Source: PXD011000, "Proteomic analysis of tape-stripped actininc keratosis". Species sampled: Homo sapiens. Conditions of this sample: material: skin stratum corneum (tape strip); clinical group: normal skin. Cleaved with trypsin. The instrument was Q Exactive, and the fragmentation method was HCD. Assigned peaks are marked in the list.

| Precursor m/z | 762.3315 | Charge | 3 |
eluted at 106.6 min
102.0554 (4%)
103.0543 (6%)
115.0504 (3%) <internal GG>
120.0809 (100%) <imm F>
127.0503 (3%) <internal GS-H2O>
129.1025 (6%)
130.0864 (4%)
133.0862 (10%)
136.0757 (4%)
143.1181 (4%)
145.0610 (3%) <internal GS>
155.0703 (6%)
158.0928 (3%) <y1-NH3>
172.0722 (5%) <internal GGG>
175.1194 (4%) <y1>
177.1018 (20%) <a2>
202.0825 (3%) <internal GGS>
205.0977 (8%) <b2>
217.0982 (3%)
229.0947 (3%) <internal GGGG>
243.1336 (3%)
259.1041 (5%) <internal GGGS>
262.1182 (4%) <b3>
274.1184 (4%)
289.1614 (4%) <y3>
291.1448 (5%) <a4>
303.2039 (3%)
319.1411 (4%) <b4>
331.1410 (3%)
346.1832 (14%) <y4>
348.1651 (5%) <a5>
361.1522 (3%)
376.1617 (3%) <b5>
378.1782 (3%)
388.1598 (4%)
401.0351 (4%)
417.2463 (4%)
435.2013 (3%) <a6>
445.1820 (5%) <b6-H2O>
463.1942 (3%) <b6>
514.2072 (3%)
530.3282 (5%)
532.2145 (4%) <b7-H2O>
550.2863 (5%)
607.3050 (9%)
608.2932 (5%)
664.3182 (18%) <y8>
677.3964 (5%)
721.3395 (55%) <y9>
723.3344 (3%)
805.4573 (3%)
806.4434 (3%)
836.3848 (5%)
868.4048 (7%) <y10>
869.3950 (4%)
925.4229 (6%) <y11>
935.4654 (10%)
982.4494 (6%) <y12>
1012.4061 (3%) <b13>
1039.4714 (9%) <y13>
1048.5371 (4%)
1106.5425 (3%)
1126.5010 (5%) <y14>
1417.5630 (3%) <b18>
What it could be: {"GFGGGSSFGGGSGFSGGGFGGGGFGGGR": "99%"}
Modifications: none | Monoisotopic mass: 2283.9682 Da | Error: +2.0 ppm | Matched intensity: 70% | Bond coverage: 16 of 27 | From protein: Keratin, type II cytoskeletal 2 epidermal (KRT2, P35908) | Location: 95-122 | Protein's organism: Homo sapiens | Measured neutral mass: 2283.973 Da